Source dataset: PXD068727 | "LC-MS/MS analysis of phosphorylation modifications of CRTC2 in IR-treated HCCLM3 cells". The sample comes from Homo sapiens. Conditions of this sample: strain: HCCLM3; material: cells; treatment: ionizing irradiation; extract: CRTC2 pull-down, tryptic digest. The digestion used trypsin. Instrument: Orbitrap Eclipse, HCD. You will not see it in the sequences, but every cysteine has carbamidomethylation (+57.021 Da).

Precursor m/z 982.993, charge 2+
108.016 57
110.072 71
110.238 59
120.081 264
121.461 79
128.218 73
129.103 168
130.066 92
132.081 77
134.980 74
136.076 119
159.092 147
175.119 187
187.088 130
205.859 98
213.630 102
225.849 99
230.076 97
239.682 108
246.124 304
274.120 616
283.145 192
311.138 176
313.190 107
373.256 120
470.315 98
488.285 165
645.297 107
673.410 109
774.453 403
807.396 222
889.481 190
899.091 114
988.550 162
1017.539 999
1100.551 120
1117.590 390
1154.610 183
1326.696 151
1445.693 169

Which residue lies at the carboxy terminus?
R (arginine).

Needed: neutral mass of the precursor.
The calculation (m/z − 1.00728) × 2 returns 1963.971 Da.

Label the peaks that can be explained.
y1+ +R 175.119 | y3+ +VV 373.256 | y4+ +D 488.285 | y7+ +GFD 807.396 | y9+ +PL 1017.539 | y10+ +H 1154.610 | y12+ +AT 1326.696 | b2+ +YF 311.138 | a2+ 283.145 | LQA internal 313.190 | immonium H 110.072 | immonium F 120.081 | immonium Y 136.076

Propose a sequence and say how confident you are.
YFSLQATHPLGFDDVVR
Confidence in the match: 90%